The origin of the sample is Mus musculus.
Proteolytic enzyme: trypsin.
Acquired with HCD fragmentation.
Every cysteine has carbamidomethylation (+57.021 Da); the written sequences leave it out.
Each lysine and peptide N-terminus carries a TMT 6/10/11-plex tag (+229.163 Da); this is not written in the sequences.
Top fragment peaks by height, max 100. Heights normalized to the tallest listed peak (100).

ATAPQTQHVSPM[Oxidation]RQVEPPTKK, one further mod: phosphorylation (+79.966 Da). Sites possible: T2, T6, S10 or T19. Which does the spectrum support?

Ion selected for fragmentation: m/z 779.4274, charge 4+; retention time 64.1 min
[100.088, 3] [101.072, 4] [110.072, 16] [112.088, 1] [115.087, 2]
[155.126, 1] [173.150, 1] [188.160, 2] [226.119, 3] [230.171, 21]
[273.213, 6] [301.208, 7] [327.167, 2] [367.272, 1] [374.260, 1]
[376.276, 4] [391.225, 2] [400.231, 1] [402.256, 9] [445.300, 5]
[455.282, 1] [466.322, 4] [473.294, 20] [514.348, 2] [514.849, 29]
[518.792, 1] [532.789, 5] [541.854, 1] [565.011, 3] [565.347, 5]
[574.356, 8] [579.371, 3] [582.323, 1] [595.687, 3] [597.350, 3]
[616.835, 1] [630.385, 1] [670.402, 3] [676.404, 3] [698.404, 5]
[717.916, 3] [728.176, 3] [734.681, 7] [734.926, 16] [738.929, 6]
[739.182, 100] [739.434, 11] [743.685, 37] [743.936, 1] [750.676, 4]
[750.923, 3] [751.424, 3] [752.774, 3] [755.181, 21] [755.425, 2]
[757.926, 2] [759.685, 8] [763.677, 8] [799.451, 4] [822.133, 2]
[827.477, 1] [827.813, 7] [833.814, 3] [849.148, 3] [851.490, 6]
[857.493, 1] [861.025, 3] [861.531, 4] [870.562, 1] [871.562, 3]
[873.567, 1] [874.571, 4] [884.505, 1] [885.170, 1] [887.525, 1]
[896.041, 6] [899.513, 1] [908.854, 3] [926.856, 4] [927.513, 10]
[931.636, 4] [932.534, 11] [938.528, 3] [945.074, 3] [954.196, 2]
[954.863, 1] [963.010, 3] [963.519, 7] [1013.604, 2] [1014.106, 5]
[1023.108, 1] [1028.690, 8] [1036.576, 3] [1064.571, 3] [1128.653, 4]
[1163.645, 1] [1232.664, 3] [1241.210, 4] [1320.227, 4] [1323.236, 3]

Placement on S10 fits b8^2+ at 532.789, b6 at 799.451 and b7 at 927.513; placement on T6 does not. The signal assigned to b2 at 402.256, b3 at 473.294 and b7 at 927.513 is compatible with S10 and not with T2. Localization to S10 is in line with y5^2+ at 514.849, y4 at 931.636 and y5 at 1028.690; localization to T19 is not. S10 is the site: ATAPQTQHVS[Phospho]PM[Oxidation]RQVEPPTKK.

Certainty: 99%
Annotated peaks: 101.072: imm(Q), 110.072: imm(H), 112.088: imm(R-NH3), 230.171: cleaved tag, 273.213: a1, 301.208: b1, 327.167: int. PQT, 367.272: y2^2+, 374.260: a2, 376.276: y1, 402.256: b2, 445.300: a3, 455.282: b3-H2O, 466.322: y4^2+, 473.294: b3, 514.849: y5^2+, 532.789: b8^2+, 579.371: y6^2+, 582.323: b9^2+, 595.687: y11^3+, 616.835: b10-H3PO4^2+, 698.404: b5, 799.451: b6, 899.513: a7, 927.513: b7, 931.636: y4, 1028.690: y5, 1036.576: a8, 1064.571: b8, 1163.645: b9, 1232.664: b10-H3PO4